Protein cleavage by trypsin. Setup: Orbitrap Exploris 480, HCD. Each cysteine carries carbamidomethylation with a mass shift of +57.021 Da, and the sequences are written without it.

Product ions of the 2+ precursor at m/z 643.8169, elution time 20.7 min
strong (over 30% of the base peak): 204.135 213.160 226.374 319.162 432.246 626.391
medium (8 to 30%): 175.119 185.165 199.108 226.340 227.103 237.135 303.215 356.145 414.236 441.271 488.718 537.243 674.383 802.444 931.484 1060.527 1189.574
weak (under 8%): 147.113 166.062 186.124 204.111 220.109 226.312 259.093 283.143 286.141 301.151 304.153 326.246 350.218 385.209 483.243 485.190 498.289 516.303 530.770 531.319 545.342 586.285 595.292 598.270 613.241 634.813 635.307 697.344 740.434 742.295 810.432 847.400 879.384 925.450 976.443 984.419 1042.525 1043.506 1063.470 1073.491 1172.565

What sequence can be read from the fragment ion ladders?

The precursor, m/z 643.8169 with charge state 2+, has neutral mass 1285.619 Da.

y series, reading in from the C-terminus, initial value water plus a proton (19.018):
y1 175.119: +156.101 = R
y2 303.215: +128.096 = K
y4 545.342: +242.127 = a gap, perhaps E + L/I, or K + N
y5 674.383: +129.041 = E
y6 802.444: +128.061 = Q
y7 931.484: +129.040 = E
y8 1060.527: +129.043 = E
y9 1189.574: +129.047 = E
Gap from the last y ion to MH+: 97.05 = P

b series read N-terminus first; origin at a proton (1.007):
b2 227.103: +226.096 = a gap, perhaps E + P
b3 356.145: +129.042 = E
b4 485.190: +129.045 = E
b5 613.241: +128.051 = Q
b6 742.295: +129.054 = E
b8 984.419: +242.124 = a gap, perhaps E + L/I, or K + N
The gap from the last b ion to the whole peptide (MH+, less water) is 284.20, which corresponds to a gap, perhaps K + R

These singly charged ions give only part of the sequence: PEEEQE{242.124}KR.

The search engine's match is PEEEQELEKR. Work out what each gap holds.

LE weighs 242.127, for the gap of 242.124.
The peptide's calculated mass is 1285.615 Da.

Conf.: 99%
Fragment annotation: y_8 1060.527, b_2 227.103, a_2 199.108, y_9 1189.574, y_7 931.484, y_2 303.215, y_1 175.119, y_6 802.444, b_3 356.145, y_5 674.383, precursor-NH3²⁺ 635.307, y_4 545.342, y_9²⁺ 595.292, precursor-H2O²⁺ 634.813, b_6 742.295, b_4 485.190, y_9-H2O²⁺ 586.285, y_8²⁺ 530.770, b_8 984.419, y_8-H2O 1042.525, y_8-NH3 1043.506, b_5 613.241